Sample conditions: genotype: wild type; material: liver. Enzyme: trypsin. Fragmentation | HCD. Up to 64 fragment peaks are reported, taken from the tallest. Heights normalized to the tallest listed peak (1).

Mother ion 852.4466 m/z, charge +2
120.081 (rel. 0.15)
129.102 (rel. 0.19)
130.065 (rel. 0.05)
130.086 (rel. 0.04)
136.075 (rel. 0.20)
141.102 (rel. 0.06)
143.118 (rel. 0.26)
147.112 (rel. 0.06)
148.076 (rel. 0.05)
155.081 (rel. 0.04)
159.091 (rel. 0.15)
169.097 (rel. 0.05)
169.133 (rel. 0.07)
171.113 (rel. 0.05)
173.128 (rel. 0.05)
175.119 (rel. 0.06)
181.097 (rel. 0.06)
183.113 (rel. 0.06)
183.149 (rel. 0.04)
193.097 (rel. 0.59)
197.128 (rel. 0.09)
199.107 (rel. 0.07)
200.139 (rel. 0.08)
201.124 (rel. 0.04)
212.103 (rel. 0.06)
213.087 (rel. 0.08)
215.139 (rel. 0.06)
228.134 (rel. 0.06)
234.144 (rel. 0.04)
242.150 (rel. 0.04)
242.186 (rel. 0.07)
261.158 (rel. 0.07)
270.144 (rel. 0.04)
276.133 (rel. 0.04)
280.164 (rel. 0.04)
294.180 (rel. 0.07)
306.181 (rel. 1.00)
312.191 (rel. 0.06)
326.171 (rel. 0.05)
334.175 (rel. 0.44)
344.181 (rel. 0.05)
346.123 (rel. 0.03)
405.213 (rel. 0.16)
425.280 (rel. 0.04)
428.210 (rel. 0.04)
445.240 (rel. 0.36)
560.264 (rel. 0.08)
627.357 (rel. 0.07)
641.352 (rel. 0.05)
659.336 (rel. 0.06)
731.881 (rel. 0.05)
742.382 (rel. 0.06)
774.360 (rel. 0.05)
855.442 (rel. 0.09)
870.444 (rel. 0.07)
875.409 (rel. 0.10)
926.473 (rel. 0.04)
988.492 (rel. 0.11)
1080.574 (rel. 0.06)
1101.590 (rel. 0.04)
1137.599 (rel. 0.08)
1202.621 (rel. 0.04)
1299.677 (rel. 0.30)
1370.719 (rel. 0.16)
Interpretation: [+57.0215]-YLAPTILTDVDPNSK
Certainty: 70%
Alternatives: something unlisted 30%
Observed mass: 1702.879 Da
Fragment matches:
120.081 (rel. 0.15) "unassigned"
129.102 (rel. 0.19) "y1-H2O"
130.065 (rel. 0.05) "unassigned"
130.086 (rel. 0.04) "y1-NH3"
136.075 (rel. 0.20) "imm Y"
141.102 (rel. 0.06) "internal AP-CO"
143.118 (rel. 0.26) "unassigned"
147.112 (rel. 0.06) "y1"
148.076 (rel. 0.05) "unassigned"
155.081 (rel. 0.04) "unassigned"
159.091 (rel. 0.15) "unassigned"
169.097 (rel. 0.05) "internal AP"
169.133 (rel. 0.07) "unassigned"
171.113 (rel. 0.05) "internal PT-CO"
173.128 (rel. 0.05) "unassigned"
175.119 (rel. 0.06) "unassigned"
181.097 (rel. 0.06) "internal PT-H2O"
183.113 (rel. 0.06) "unassigned"
183.149 (rel. 0.04) "unassigned"
193.097 (rel. 0.59) "a1"
197.128 (rel. 0.09) "internal TI-H2O"
199.107 (rel. 0.07) "internal PT"
200.139 (rel. 0.08) "unassigned"
201.124 (rel. 0.04) "unassigned"
212.103 (rel. 0.06) "internal PN"
213.087 (rel. 0.08) "internal DP"
215.139 (rel. 0.06) "internal TI"
228.134 (rel. 0.06) "unassigned"
234.144 (rel. 0.04) "y2"
242.150 (rel. 0.04) "unassigned"
242.186 (rel. 0.07) "unassigned"
261.158 (rel. 0.07) "unassigned"
270.144 (rel. 0.04) "internal APT"
276.133 (rel. 0.04) "unassigned"
280.164 (rel. 0.04) "unassigned"
294.180 (rel. 0.07) "internal PTI-H2O"
306.181 (rel. 1.00) "a2"
312.191 (rel. 0.06) "internal PTI"
326.171 (rel. 0.05) "unassigned"
334.175 (rel. 0.44) "b2"
344.181 (rel. 0.05) "unassigned"
346.123 (rel. 0.03) "unassigned"
405.213 (rel. 0.16) "b3"
425.280 (rel. 0.04) "unassigned"
428.210 (rel. 0.04) "y4-NH3"
445.240 (rel. 0.36) "y4"
560.264 (rel. 0.08) "y5"
627.357 (rel. 0.07) "unassigned"
641.352 (rel. 0.05) "internal PTILTD"
659.336 (rel. 0.06) "y6"
731.881 (rel. 0.05) "unassigned"
742.382 (rel. 0.06) "unassigned"
774.360 (rel. 0.05) "y7"
855.442 (rel. 0.09) "unassigned"
870.444 (rel. 0.07) "unassigned"
875.409 (rel. 0.10) "y8"
926.473 (rel. 0.04) "unassigned"
988.492 (rel. 0.11) "y9"
1080.574 (rel. 0.06) "unassigned"
1101.590 (rel. 0.04) "unassigned"
1137.599 (rel. 0.08) "unassigned"
1202.621 (rel. 0.04) "y11"
1299.677 (rel. 0.30) "y12"
1370.719 (rel. 0.16) "y13"